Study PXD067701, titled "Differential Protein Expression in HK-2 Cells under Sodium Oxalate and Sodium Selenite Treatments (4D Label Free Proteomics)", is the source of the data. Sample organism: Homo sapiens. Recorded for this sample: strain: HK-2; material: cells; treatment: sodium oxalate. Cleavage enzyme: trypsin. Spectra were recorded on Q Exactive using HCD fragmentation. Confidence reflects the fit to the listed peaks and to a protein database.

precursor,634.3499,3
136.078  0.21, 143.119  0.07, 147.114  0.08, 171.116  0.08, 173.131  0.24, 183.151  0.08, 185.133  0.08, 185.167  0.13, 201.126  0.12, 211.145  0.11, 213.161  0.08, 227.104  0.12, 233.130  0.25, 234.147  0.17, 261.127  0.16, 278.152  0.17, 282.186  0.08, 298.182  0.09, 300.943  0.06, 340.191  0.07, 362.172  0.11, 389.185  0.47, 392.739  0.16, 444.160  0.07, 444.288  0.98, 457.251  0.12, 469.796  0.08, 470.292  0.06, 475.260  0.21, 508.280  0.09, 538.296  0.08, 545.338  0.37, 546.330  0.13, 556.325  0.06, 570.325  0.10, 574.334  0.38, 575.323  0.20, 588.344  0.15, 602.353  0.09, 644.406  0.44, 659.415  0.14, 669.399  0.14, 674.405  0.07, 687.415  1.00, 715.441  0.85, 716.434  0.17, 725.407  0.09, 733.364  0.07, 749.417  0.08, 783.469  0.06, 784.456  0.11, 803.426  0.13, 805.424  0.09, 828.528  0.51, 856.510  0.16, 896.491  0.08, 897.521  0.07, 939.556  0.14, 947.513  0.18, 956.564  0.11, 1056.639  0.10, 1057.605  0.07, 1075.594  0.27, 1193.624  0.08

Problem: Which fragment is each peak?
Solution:
444.288,y4
545.338,y5
173.131,a2
475.260,y9-18^2
234.147,y2
201.126,b2
602.353,y6
298.182,b3
508.280,internal-PAPEL
749.417,y7
1193.624,y11
147.114,y1
282.186,internal-LPA
896.491,y8
340.191,internal-PEL

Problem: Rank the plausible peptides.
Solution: SLPAPELPEAFFGTPISK, probability 99%

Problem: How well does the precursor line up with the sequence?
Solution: Referenced to the computed m/z of 634.3400, the error is +15.6 ppm.

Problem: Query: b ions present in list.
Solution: b2 and b3.

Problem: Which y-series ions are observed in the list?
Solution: y1, y2, y4, y5, y6, y7, y8 and y11.